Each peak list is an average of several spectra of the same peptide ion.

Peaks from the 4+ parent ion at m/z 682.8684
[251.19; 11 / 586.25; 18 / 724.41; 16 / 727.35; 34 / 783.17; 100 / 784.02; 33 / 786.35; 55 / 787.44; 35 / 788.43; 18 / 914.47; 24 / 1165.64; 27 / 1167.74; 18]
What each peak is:
ion	m/z
y5	586.25
b15 2+	783.17
y7	786.35
y7 isotope	787.44
y8	914.47
Peptide candidates: {"KATLKPEGQAALDQLYSQLSNLDPK": "low, 60%"}

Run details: Sample species: Escherichia coli. The method of fragmentation was HCD. Low-resolution MS/MS; allow 0.5 m/z on fragment masses.